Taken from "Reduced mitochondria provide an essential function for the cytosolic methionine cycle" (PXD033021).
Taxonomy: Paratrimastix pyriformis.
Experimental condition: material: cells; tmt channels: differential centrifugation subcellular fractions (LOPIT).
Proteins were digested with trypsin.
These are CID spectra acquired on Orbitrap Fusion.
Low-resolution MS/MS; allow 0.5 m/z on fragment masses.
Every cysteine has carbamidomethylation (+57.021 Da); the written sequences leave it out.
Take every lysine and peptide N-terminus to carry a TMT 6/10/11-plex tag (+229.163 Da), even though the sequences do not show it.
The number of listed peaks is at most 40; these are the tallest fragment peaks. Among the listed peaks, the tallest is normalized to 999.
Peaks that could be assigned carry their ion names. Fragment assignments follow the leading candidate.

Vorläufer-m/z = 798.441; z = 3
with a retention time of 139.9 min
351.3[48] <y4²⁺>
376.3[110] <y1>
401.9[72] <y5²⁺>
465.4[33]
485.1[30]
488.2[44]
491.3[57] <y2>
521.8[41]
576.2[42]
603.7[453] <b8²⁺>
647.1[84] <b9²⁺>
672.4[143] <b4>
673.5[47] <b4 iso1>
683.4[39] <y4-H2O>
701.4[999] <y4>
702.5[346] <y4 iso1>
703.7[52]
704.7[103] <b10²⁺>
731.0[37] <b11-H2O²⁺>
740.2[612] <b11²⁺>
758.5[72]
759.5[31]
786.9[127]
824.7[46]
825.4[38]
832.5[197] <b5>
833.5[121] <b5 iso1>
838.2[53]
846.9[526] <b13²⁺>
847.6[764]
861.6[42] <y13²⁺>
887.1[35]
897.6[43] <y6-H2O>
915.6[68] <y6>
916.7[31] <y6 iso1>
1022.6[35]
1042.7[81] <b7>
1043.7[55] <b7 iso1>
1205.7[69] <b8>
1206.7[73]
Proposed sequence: EITVCPLYSDALTPLDK [0.99]
Molecular formula: C102[13C]8H179N21[15N]2O33S
Taxon: Paratrimastix pyriformis
Measured neutral mass: 2392.301 Da
Peptide ends: one end was not made by the enzyme